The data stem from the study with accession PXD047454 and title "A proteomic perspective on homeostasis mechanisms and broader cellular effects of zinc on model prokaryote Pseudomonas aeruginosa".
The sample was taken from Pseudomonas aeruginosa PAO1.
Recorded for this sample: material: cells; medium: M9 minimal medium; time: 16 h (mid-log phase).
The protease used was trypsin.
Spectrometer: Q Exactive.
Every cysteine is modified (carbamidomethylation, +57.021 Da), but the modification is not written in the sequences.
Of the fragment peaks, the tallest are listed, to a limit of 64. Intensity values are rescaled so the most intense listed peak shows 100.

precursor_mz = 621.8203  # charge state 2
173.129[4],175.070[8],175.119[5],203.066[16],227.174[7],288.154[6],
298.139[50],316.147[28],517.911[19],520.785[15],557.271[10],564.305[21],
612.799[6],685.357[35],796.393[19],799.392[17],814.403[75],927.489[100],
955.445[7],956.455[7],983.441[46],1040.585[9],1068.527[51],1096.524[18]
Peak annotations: y9 (927.489); y8 (814.403); a11 (1068.527); b3-H2O (298.139); b10 (983.441); b3 (316.147); y11++ (564.305); y8-H2O (796.393); b11 (1096.524); b2 (203.066); y10++ (520.785); a2 (175.070); a10 M+1 (956.455); a10 (955.445); internal IL (227.174); a3 (288.154)
What it could be:
1) DSILEAAFGGIK with a sodium ion in place of a proton (+21.982 Da) (unlocalised) - highly likely
Source protein: Succinate--CoA ligase [ADP-forming] subunit alpha (sucD, Q51567); Location: 80-91; Organism: Pseudomonas aeruginosa; Neutral mass: 1241.626 Da